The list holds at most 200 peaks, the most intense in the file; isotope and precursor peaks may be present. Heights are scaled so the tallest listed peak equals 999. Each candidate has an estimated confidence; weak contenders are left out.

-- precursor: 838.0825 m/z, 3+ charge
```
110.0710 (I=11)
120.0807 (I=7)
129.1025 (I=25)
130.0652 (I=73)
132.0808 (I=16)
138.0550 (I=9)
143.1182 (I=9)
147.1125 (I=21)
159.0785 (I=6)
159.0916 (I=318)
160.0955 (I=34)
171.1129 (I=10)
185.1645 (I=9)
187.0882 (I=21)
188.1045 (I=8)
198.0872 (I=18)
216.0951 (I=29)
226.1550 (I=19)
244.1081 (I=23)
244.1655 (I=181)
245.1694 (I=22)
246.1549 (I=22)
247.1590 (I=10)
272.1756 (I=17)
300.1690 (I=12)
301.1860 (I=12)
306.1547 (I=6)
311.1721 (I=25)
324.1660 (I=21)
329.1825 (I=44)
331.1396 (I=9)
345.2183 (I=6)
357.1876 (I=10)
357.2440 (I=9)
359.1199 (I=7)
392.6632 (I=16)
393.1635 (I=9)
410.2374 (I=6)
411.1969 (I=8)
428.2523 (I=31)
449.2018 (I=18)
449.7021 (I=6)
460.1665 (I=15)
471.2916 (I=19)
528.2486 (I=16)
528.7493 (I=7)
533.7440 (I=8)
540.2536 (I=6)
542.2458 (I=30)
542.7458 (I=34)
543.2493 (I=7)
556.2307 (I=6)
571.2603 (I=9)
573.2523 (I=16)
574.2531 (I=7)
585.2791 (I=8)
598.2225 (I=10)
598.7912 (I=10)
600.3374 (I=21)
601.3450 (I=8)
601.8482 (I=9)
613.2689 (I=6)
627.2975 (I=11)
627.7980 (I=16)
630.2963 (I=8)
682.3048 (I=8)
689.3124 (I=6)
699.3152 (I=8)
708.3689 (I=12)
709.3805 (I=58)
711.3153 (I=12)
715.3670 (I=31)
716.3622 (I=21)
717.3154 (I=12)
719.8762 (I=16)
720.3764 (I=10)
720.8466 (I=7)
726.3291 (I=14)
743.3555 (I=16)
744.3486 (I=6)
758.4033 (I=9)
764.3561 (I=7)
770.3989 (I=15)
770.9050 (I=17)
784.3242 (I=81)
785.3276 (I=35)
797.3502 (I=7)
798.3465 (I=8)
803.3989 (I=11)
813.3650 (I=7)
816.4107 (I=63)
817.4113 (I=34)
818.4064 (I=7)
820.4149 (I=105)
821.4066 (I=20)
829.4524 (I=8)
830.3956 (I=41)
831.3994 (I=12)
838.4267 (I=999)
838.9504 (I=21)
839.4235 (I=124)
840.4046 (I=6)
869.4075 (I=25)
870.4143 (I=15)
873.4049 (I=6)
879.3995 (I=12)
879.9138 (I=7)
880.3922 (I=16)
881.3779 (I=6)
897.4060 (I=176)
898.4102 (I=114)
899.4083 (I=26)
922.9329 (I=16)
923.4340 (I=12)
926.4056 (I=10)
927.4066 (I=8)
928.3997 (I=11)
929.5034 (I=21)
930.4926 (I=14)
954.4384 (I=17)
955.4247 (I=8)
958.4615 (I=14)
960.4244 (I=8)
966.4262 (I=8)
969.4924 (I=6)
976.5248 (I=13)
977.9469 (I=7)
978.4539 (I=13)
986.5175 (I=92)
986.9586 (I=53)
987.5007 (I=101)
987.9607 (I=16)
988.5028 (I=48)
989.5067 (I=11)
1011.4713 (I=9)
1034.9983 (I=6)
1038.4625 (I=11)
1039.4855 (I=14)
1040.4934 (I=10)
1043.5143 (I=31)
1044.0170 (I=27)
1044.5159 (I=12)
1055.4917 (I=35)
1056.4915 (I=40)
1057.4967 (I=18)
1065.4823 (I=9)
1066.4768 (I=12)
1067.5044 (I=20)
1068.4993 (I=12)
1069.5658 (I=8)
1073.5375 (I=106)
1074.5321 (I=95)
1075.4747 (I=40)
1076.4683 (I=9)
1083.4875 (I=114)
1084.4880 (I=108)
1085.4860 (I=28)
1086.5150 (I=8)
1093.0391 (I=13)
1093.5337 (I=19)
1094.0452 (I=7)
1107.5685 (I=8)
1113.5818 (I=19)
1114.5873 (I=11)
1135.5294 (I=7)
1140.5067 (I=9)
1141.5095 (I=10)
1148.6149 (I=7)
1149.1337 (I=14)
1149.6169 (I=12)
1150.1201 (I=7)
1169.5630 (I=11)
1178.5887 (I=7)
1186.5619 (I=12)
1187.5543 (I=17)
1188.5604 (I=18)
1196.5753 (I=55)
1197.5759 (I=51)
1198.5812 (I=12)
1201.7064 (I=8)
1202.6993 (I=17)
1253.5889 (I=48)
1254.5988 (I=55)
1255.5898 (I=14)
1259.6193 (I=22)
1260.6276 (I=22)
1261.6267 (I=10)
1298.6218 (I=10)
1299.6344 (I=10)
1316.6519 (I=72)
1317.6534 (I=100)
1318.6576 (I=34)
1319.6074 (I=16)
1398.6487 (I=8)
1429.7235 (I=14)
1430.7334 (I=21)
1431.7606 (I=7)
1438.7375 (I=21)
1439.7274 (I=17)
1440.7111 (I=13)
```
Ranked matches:
1. SVHSGSNDLWIGWSGLTDENIPK (0.90)
PTMs: none
Mass error: +9.0 ppm
Explained intensity: 48%
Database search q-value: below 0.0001
Source protein: Alpha,alpha-trehalose-phosphate synthase (Celly_2540, F0RIL3)
Location: 37-59
What each peak is: 110.0710: H immonium; 129.1025: y_1-H2O; 143.1182: int. IG-CO; 147.1125: y_1; 159.0916: W immonium; 160.0955: W immonium+i; 171.1129: int. IG; 226.1550: y_2-H2O; 244.1081: int. GW; 244.1655: y_2; 245.1694: y_2+i; 272.1756: int. LW-CO; 300.1690: int. LW; 306.1547: b_3-H2O; 324.1660: b_3; 331.1396: int. GWS; 357.2440: y_3; 359.1199: int. DEN; 392.6632: b_8²⁺; 393.1635: b_8²⁺+i; 411.1969: b_4; 449.2018: b_9²⁺; 449.7021: b_9²⁺+i; 460.1665: int. TDEN; 471.2916: y_4; 542.2458: b_10²⁺; 542.7458: b_10²⁺+i; 543.2493: b_10²⁺+2i; 598.7912: b_11²⁺; 600.3374: y_5; 601.3450: y_5+i; 627.2975: b_12²⁺; 627.7980: b_12²⁺+i; 715.3670: y_6; 784.3242: b_8; 785.3276: b_8+i; 816.4107: y_7; 817.4113: y_7+i; 840.4046: b_16-NH3²⁺; 869.4075: a_9; 870.4143: a_9+i; 879.3995: b_9-H2O; 880.3922: b_9-NH3; 897.4060: b_9; 898.4102: b_9+i; 899.4083: b_9+2i; 929.5034: y_8; 969.4924: y_9-NH3; 986.5175: y_9; 1055.4917: a_10; 1056.4915: a_10+i; 1057.4967: a_10+2i; 1065.4823: b_10-H2O; 1066.4768: b_10-NH3; 1073.5375: y_10; 1074.5321: y_10+i; 1083.4875: b_10; 1084.4880: b_10+i; 1085.4860: b_10+2i; 1086.5150: y_20-NH3²⁺; 1196.5753: b_11; 1197.5759: b_11+i; 1198.5812: b_11+2i; 1253.5889: b_12; 1254.5988: b_12+i; 1259.6193: y_11; 1260.6276: y_11+i; 1261.6267: y_11+2i; 1298.6218: y_12-H2O; 1299.6344: y_12-NH3; 1316.6519: y_12; 1317.6534: y_12+i; 1318.6576: y_12+2i; 1429.7235: y_13; 1430.7334: y_13+i

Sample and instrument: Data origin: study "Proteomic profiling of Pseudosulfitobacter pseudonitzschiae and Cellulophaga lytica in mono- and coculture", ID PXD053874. Organisms in this study: Cellulophaga lytica and Pseudosulfitobacter pseudonitzschiae. Conditions of this sample: material: cells from agar colonies; medium: RMAR agar (1.2% agar). Proteolysis: trypsin. Fragmentation was carried out by HCD, with Orbitrap Exploris 480 as the instrument.